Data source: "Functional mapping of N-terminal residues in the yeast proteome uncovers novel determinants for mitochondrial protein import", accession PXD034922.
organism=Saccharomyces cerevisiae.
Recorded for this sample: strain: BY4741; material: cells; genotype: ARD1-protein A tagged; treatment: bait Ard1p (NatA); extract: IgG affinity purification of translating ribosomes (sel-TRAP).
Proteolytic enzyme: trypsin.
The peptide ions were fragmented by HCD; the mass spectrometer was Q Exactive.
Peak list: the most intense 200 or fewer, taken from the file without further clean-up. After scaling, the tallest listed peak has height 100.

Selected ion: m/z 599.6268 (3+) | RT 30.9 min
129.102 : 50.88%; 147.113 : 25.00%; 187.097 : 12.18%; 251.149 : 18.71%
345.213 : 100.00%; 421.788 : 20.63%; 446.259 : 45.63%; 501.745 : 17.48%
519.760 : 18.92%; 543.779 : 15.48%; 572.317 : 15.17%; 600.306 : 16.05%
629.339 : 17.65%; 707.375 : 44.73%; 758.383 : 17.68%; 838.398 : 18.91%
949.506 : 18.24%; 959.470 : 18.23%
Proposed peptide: KALGMAGESNMNFTPTK (secure)
Modified residues: none | Elemental formula: C76H125N21O25S2 | Calculated monoisotopic mass: 1795.8597 Da | Precursor mass error: -0.6 ppm | Protein match: Nuclear polyadenylated RNA-binding protein NAB2 (NAB2, P32505) | Location: 241-257 | Species: Saccharomyces cerevisiae | Order not shown by the fragments: K1-M5, S9-N10, N12-F13, P15-T16
Identified fragments: 147.11 (y1 +K), 345.21 (y3 +PT), 446.26 (y4 +T), 707.38 (y6 +NF), 838.40 (y7 +M), 251.15 (b5^2+), 572.32 (b6 +A), 629.34 (b7 +G), 758.38 (b8 +E), 959.47 (b10 +SN), 129.10 (y1-H2O)